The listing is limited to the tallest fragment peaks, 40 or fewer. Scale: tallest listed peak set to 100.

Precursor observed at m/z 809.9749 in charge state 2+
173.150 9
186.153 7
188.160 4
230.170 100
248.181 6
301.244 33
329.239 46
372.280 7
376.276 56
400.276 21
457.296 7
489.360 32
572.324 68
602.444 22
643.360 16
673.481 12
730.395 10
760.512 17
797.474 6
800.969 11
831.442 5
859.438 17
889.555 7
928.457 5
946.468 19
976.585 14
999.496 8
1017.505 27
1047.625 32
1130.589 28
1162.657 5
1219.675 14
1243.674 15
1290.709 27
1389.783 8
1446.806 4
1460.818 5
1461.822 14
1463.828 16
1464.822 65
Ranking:
* [TMT6plex]-VAGDASESALLK[TMT6plex]: 0.99
PTMs: a TMT 6/10/11-plex tag on the N-terminus and a TMT 6/10/11-plex tag on K12; Calculated monoisotopic mass: 1617.9343 Da; Precursor error: +0.6 ppm; Intensity explained: 82%
Fragment ions: tag ion (230.17), a1 (301.24), b1 (329.24), a2 (372.28), y1 (376.28), b2 (400.28), b3 (457.30), y2 (489.36), b4 (572.32), y3 (602.44), b5 (643.36), y4 (673.48), b6 (730.40), y5 (760.51), prec-18^2 (800.97), a7 (831.44), b7 (859.44), y6 (889.56), b8-18 (928.46), b8 (946.47), y7 (976.59), b9-18 (999.50), b9 (1017.51), y8 (1047.63), b10 (1130.59), y9 (1162.66), y10 (1219.68), b11 (1243.67), y11 (1290.71)

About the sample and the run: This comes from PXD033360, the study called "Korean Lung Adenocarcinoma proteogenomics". Sample: Homo sapiens. Sample details: material: lung tissue; clinical group: never-smoker lung adenocarcinoma without EGFR or ALK alteration; extract: tryptic peptides, high-pH reversed-phase fraction, global proteome; fraction: 10. Protease: trypsin. Precursors were fragmented using HCD; instrument: Q Exactive.